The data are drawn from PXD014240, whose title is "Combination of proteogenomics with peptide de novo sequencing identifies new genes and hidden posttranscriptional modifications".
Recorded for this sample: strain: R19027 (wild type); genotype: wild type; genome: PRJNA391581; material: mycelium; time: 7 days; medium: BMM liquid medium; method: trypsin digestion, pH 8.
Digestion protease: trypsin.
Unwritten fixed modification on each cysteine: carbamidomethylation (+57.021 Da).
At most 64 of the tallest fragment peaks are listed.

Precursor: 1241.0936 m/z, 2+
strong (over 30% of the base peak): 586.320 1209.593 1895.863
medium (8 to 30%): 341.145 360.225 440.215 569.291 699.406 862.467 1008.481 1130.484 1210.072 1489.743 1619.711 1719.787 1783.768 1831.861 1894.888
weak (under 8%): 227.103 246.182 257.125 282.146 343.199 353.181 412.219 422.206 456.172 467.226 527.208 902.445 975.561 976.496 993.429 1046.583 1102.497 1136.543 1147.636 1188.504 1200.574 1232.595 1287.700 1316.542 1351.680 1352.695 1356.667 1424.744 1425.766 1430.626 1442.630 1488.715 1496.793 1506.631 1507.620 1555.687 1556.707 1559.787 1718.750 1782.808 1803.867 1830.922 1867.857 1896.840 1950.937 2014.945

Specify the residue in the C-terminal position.
Lysine, i.e. K.

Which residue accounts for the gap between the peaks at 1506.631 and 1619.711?
gap=113.080; residue=leucine or isoleucine (L/I); residue mass=113.084

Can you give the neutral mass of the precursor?
A neutral mass of 2480.173 Da follows from (m/z − 1.00728) × 2.

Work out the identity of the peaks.
mz,ion
246.182,y2 +VK
360.225,y3 +N
586.320,y5 +PE
699.406,y6 +L
862.467,y7 +Y
975.561,y8 +I
1046.583,y9 +A
1147.636,y10 +T
1351.680,y12 +GM(+15.99)
1559.787,y14 +AH
2014.945,y18
282.146,b3 +(-17.03)-QVA
353.181,b4 +A
467.226,b5 +N
993.429,b10
1130.484,b11 +H
1506.631,b15
1619.711,b16 +I
1895.863,b18 +YL
343.199,y3-NH3
569.291,y5-NH3
1287.700,y12-CH4SO
1316.542,b13-H2O
1442.630,b15-CH4SO
1831.861,b18-CH4SO
1102.497,a11
1867.857,a18
227.103,int. PE
257.125,int. AAN
341.145,int. PEN
440.215,int. PENV
456.172,int. PDDQ
527.208,int. PDDQA
1352.695,y12 isotope

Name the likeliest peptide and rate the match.
(-17.03)-QVAANPDDQAHGM(+15.99)TAIYLPENVK
Probability correct: 99%
Close rivals: -

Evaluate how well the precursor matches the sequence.
Theoretical m/z = 1241.0894, thus error = +3.4 ppm.

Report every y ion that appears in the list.
y2, y3, y5, y6, y7, y8, y9, y10, y12, y14 and y18.

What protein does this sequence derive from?
alanine--glyoxylate transaminase (SMACR_02504, A0A8S8ZFM6), residues 361 to 383.